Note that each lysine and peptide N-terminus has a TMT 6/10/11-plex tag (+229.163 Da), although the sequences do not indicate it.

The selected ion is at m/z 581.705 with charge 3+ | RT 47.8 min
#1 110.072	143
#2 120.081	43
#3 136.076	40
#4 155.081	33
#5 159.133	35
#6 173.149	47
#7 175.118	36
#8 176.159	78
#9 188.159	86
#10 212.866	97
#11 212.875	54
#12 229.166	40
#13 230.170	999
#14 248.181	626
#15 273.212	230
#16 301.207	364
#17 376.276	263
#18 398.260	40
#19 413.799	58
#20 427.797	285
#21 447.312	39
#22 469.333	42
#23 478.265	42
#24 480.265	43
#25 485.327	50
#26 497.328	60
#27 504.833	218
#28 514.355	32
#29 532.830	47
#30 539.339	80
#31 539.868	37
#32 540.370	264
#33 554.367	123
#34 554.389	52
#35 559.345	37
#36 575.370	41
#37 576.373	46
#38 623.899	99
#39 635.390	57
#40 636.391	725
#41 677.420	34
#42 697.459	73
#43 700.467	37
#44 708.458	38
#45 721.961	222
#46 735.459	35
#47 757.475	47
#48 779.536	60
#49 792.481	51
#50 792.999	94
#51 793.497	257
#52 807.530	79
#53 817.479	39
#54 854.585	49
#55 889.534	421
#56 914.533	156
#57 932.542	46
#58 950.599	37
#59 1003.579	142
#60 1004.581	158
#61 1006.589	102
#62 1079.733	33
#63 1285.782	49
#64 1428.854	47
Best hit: APVKPGVPYK
Match confidence: 99%
Molecular formula: C75[13C]12H142N15[15N]3O18 | Calculated monoisotopic mass: 1742.1063 Da | Intensity explained: 57% | Backbone bonds with an ion: 9 of 9 | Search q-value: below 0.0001 | From protein: NAD(P) transhydrogenase, mitochondrial (NNT, A0A3Q2HMT7) | Location: 48-57 | Taxon: Equus caballus | Observed mass: 1742.093 Da | Residues whose order the peaks leave open: none
Assigned peaks: imm(Y) (136.08); internal-PG (155.08); cleaved tag (230.17); a1 (273.21); b1 (301.21); y1 (376.28); b2 (398.26); b4++ (427.80); a3 (469.33); b3 (497.33); b6++ (504.83); y2 (539.34); b7++ (554.37); internal-PVK (554.39); y7++ (623.90); y3 (636.39); internal-PVKPG (708.46); y9++ (721.96); y4 (735.46); y5 (792.48); internal-PVKPGV (807.53); b4 (854.59); y6 (889.53)

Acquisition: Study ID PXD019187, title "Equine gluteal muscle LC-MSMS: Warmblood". The sample is from Equus caballus. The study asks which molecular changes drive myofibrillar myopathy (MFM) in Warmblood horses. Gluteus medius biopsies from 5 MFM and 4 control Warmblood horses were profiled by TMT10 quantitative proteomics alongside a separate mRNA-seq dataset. Snap-frozen gluteal muscle in RIPA buffer; FASP trypsin digest; C18 desalting; TMT10 labelling, pooled; OFFGEL fractionation into 12 fractions; EASY-nLC 1200 C18 nano-LC; Q Exactive HF-X, top 20 HCD. Recorded for this sample: strain: Warmblood; material: gluteus medius muscle; mixed groups: myofibrillar myopathy and control horses in one TMT10 set; extract: RIPA buffer protein extract, tryptic peptides. The peptides result from digestion with trypsin.